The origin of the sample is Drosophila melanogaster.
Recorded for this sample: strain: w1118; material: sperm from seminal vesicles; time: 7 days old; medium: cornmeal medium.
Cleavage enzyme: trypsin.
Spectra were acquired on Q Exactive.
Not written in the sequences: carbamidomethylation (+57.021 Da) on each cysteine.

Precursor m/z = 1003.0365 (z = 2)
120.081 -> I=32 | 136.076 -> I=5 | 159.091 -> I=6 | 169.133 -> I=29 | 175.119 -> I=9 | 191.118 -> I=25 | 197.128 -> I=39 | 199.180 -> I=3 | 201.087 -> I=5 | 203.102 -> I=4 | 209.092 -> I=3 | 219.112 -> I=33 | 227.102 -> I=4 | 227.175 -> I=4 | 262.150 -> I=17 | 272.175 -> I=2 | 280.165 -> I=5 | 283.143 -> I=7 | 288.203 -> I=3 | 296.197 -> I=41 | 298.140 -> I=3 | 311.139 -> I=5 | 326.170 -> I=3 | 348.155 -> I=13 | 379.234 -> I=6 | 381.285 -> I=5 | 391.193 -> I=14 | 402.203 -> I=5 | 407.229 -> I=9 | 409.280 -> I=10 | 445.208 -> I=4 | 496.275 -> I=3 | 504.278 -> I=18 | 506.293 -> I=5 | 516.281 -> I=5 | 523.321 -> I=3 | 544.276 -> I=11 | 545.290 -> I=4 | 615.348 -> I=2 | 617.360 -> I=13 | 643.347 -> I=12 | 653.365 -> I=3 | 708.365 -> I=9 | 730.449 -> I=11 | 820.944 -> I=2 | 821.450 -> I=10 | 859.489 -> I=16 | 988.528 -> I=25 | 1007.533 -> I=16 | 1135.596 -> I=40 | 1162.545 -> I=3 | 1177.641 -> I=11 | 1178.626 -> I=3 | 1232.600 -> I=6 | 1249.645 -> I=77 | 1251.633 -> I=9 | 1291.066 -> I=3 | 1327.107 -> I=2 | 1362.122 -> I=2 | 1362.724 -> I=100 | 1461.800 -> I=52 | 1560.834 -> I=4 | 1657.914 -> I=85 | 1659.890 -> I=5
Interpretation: FAEPVVLNFEELLLESR
Certainty: confident, 99%
Chemical formula: C93H145N21O28; Precursor error: +0.8 ppm; Matched intensity: 82%; Bonds covered: 15 of 16; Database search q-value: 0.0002; Protein: Male fertility factor kl3 (kl-3, A8Y5B7); Residues the ladder does not order: F1-A2
Assigned peaks: 1362.724 y11, 1657.914 y14, 1249.645 y10, 1461.800 y12, 296.197 internal-PVV, 1135.596 y9, 197.128 internal-PV, 219.112 b2, 120.081 immonium F, 169.133 internal-PV-CO, 191.118 a2, 988.528 y8, 504.278 y4, 262.150 y2, 859.489 y7, 391.193 y3, 348.155 b3, 617.360 y5, 643.347 b6, 544.276 b5, 730.449 y6, 409.280 internal-PVVL, 175.119 y1, 201.087 internal-AE, 516.281 a5, 445.208 b4, 227.102 internal-EP, 523.321 internal-PVVLN, 298.140 internal-AEP, 326.170 internal-EPV, 209.092 internal-EP-H2O, 820.944 y14-NH3++, 615.348 a6
Likely interfering peptide: ILAELDTDRIEVENCGHAESAAEGAALGIWLYQELR/4 at m/z 1004.00, with 227.175 b2, 288.203 y2, 708.365 y5, 821.450 y6, 1007.533 y7, 1177.641 y9